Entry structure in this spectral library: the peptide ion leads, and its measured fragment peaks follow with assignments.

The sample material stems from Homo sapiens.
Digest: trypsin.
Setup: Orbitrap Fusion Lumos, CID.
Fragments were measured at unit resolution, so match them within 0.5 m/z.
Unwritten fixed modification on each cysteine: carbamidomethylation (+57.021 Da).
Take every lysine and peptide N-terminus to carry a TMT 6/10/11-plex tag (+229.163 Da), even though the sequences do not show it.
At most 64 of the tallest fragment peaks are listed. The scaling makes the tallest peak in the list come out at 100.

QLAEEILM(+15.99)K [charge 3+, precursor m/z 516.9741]
180.13|2
230.24|4
259.12|1
261.13|1
262.19|9 = y2++
286.77|2
309.87|2
318.79|35 = y3++
336.28|2
375.27|11 = y4++
376.31|39 = y1
377.34|2 = y1 isotope
386.45|2
393.22|1
397.70|1
400.80|16 = b5++
430.97|1
432.33|1
439.93|2 = y5++
443.34|9 = a2
448.33|1
456.72|2
457.38|100 = b6++
459.36|35
460.64|3
471.33|2
473.68|8
474.53|3
480.11|1
481.27|2
489.58|1
495.70|15 = y6-H2O++ or y6-NH3++
499.11|3
499.97|1
501.68|1
505.16|9
506.04|9
508.24|6
508.90|2
511.13|2 = precursor-H2O+++
523.35|47 = y2
524.34|5
542.38|3 = b3
572.14|1
578.70|3
579.46|2
582.42|2
587.45|34 = b8++
603.41|2
618.41|2
636.48|34 = y3
637.46|3 = y3 isotope
650.29|2
662.08|1
671.50|4 = b4
749.61|1
775.08|2
800.50|40 = b5
801.47|5 = b5 isotope
895.58|1
913.59|47 = b6
914.62|7 = b6 isotope
1008.60|1
1026.69|4 = b7
Estimated confidence: very strong, 99%